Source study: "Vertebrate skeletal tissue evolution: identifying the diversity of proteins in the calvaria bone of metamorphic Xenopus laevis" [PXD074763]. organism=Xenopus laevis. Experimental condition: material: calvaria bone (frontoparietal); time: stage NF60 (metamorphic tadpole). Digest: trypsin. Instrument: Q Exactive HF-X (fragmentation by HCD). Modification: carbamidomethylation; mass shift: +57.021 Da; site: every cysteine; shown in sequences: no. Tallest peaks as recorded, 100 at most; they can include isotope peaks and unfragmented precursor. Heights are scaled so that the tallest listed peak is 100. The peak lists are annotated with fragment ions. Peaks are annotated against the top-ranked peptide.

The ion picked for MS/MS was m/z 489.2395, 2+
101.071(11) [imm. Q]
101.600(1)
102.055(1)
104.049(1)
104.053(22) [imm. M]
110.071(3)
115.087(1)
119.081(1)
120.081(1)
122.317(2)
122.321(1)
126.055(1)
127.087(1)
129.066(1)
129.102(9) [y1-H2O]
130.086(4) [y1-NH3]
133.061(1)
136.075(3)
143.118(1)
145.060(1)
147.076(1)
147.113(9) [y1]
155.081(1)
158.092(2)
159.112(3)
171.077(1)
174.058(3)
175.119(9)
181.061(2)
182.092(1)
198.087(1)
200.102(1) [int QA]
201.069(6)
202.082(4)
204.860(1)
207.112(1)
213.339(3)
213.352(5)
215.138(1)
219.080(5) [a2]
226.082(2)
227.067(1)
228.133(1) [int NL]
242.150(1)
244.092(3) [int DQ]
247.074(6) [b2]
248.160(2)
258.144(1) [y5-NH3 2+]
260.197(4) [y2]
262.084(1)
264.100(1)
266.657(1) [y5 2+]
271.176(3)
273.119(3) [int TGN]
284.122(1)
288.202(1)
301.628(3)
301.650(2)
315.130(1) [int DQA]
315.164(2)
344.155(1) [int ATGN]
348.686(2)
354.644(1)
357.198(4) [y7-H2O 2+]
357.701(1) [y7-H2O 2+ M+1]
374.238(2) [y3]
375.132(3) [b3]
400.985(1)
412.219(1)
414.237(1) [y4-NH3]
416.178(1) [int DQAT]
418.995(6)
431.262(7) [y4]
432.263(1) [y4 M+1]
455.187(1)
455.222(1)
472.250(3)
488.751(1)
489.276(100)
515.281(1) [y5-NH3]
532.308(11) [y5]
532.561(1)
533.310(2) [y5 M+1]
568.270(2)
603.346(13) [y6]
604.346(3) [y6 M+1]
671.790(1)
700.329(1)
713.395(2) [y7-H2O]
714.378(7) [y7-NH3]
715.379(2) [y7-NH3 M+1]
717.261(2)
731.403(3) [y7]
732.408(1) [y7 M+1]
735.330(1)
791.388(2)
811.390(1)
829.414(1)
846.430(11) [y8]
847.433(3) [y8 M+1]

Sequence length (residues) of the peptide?
Residues: 9.

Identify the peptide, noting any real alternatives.
MDQATGNLK (confidence 0.99)